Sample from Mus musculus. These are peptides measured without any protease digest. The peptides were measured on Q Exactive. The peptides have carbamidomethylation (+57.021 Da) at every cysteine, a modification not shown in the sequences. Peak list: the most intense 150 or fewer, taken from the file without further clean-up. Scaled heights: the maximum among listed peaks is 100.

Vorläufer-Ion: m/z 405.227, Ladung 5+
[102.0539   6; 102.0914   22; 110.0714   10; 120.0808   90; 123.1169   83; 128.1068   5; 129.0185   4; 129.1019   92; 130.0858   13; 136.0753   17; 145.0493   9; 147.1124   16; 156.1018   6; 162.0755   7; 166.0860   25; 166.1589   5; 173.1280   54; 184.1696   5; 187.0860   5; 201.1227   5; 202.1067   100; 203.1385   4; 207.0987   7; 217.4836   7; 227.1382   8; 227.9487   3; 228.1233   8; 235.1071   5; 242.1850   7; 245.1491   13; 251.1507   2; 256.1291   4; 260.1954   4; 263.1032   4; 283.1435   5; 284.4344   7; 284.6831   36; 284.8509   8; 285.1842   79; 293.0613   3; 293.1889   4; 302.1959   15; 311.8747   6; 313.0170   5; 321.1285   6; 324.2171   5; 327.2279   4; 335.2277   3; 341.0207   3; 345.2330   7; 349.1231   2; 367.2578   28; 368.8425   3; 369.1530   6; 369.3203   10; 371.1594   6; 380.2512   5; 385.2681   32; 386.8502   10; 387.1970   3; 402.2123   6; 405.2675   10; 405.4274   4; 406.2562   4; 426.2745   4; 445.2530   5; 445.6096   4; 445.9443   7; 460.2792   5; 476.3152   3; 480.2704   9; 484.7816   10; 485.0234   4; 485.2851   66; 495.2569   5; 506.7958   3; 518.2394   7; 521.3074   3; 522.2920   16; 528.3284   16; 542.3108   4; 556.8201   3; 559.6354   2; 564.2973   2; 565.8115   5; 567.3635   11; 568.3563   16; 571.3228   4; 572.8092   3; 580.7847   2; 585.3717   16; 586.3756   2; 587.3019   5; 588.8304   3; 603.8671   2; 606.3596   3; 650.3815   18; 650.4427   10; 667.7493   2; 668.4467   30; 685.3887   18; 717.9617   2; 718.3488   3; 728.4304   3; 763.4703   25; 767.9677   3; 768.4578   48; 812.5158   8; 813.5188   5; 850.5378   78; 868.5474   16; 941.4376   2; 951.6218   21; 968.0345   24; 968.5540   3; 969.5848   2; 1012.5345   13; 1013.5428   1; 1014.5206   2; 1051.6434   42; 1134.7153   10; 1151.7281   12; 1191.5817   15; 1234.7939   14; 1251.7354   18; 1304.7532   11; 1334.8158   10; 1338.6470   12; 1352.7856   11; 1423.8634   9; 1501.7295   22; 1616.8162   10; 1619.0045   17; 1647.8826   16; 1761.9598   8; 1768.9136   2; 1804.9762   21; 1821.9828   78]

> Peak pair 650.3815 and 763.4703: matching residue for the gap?
A residue mass of 113.0841, that of leucine or isoleucine (L/I), matches the observed gap of 113.0888.

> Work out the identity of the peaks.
{"147.1124": "y1 +K", "260.1954": "y2 +L", "522.2920": "y4 +DF", "650.3815": "y5 +K", "763.4703": "y6 +L", "460.2792": "y8^2 +GV", "588.8304": "y10^2 +EQ", "1304.7532": "y11 +K", "1821.9828": "y15", "968.0345": "y16^2 +I", "201.1227": "b2 +SI", "718.3488": "b6", "580.7847": "b10^2", "129.1019": "y1-18", "130.0858": "y1-17", "242.1850": "y2-18", "1647.8826": "y14-18", "1804.9762": "y15-17", "173.1280": "a2", "387.1970": "internal-RET", "518.2394": "internal-RETM", "102.0539": "immonium E", "120.0808": "immonium F"}

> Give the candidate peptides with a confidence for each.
{"SIRETMKEQGVLKDFLK": "firm"}